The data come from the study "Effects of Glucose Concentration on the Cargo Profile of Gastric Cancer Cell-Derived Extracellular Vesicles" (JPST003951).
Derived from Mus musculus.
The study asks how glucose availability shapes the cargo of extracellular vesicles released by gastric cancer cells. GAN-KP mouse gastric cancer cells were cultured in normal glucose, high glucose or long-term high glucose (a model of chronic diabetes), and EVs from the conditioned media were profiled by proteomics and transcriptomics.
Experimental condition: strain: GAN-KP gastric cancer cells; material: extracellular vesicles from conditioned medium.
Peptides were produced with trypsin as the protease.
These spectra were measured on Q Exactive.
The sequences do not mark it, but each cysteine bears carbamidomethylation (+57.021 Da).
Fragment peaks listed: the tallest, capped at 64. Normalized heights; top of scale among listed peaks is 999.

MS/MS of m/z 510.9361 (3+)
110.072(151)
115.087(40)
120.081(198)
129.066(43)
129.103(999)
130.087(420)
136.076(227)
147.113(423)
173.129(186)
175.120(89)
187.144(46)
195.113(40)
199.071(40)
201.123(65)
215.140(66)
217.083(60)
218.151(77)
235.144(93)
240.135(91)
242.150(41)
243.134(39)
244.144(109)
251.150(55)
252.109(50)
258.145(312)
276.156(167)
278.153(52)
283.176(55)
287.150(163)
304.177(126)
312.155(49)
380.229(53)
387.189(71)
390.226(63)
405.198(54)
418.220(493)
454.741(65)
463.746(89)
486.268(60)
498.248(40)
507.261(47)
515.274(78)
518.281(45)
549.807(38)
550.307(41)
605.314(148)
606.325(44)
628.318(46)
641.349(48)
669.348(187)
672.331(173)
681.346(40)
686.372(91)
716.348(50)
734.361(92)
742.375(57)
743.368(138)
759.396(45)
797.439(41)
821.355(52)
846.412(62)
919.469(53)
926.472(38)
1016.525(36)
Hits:
1) FRNPPGKESLEEK (firm)
Mods: none | Molecular formula: C67H107N19O22 | Matched intensity: 71% | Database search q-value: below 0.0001 | From protein: Cell cycle control protein 50A (Tmem30a, Q8VEK0) | Organism: Mus musculus | Precursor neutral mass: 1529.786 Da | Order not fixed by the main ion series: F1-R2
Marked peaks:
110.072(151) none
115.087(40) none
120.081(198) imm(F)
129.066(43) none
129.103(999) y1-18
130.087(420) y1-17
136.076(227) none
147.113(423) y1
173.129(186) SL-28 internal
175.120(89) none
187.144(46) none
195.113(40) PP internal
199.071(40) ES-18 internal
201.123(65) SL internal
215.140(66) LE-28 internal
217.083(60) ES internal
218.151(77) none
235.144(93) none
240.135(91) none
242.150(41) none
243.134(39) LE internal
244.144(109) none
251.150(55) none
252.109(50) none
258.145(312) y2-18
276.156(167) y2
278.153(52) none
283.176(55) PGK internal
287.150(163) b2-17
304.177(126) b2
312.155(49) none
380.229(53) PPGK internal
387.189(71) y3-18
390.226(63) a3
405.198(54) y3
418.220(493) b3
454.741(65) b8-18^2
463.746(89) b8^2
486.268(60) none
498.248(40) b4-17
507.261(47) b9^2
515.274(78) b4
518.281(45) y4
549.807(38) none
550.307(41) none
605.314(148) y5
606.325(44) none
628.318(46) b11^2
641.349(48) a6
669.348(187) b6
672.331(173) none
681.346(40) none
686.372(91) none
716.348(50) y6-18
734.361(92) y6
742.375(57) none
743.368(138) none
759.396(45) none
797.439(41) b7
821.355(52) none
846.412(62) none
919.469(53) y8
926.472(38) none
1016.525(36) y9